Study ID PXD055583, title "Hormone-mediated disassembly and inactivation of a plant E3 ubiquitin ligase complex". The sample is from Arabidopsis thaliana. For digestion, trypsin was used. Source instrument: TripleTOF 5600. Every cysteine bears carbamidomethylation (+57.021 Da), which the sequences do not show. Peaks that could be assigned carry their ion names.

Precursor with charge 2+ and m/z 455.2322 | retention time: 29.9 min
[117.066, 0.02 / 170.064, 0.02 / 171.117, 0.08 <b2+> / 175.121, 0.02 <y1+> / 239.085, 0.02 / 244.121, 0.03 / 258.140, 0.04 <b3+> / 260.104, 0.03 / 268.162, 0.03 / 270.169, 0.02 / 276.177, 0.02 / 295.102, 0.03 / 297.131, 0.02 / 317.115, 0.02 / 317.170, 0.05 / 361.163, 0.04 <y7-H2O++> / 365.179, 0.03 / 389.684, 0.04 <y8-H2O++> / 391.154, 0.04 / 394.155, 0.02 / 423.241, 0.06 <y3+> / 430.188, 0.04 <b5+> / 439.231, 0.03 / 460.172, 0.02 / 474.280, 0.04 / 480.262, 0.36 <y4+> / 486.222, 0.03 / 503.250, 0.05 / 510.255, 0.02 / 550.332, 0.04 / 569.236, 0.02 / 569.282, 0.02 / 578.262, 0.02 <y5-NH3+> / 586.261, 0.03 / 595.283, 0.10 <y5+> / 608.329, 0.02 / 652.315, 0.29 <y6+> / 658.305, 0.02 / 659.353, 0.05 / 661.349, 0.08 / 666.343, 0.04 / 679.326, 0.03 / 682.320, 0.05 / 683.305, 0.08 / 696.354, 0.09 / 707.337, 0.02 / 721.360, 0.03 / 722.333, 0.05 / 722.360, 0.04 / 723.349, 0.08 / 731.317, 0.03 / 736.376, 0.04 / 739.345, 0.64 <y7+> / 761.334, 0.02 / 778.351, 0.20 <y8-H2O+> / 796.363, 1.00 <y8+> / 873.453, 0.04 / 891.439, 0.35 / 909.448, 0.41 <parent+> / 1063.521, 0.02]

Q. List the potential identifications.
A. LGSGDGFTR
Est. probability: 99%

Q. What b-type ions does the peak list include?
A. b2, b3 and b5.

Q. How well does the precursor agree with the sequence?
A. By calculation the m/z is 455.2249, which means an error of +16.1 ppm.

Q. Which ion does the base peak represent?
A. You are looking at y8+ at m/z 796.363, which corresponds to the last 8 residues (GSGDGFTR), charge 1+.

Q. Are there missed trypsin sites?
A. None present.